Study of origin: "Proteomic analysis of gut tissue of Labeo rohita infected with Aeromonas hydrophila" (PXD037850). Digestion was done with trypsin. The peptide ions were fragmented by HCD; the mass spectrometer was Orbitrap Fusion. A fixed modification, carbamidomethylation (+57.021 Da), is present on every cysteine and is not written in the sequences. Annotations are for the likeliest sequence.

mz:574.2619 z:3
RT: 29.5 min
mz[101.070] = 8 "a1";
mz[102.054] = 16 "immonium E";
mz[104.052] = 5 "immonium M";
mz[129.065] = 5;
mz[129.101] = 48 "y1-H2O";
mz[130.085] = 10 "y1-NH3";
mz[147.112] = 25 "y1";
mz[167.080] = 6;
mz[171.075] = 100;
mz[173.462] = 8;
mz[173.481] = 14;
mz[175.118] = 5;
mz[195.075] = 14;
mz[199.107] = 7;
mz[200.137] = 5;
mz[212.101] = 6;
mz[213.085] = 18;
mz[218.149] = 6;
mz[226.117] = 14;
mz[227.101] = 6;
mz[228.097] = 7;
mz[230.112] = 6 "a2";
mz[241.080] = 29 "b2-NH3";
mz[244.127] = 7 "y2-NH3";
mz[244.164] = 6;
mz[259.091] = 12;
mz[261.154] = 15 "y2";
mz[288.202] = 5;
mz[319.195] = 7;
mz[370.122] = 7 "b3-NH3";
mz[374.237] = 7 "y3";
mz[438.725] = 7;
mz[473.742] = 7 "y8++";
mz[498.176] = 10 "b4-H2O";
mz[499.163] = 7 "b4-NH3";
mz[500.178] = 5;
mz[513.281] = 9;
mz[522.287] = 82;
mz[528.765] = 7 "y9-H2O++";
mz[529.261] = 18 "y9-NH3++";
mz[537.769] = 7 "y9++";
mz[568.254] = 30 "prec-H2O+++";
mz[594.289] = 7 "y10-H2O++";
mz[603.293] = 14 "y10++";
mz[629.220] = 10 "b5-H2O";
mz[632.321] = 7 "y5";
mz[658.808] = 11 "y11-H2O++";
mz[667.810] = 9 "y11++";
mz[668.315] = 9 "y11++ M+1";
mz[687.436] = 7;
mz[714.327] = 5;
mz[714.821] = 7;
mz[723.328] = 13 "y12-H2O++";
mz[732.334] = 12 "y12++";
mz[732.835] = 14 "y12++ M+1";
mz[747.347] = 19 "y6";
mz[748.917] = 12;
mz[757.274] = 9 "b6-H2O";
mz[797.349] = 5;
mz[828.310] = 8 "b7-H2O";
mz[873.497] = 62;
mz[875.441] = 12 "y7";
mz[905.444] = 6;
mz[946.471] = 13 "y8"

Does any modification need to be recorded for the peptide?
The answer is no.

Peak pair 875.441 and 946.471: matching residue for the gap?
The residue mass of alanine (A) is 71.037, which matches the gap of 71.030.

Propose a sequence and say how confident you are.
{"QEEEMQAKDEELNK": 0.99}

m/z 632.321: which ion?
You are looking at y5 at m/z 632.321, which corresponds to the last 5 residues (EELNK), charge 1+.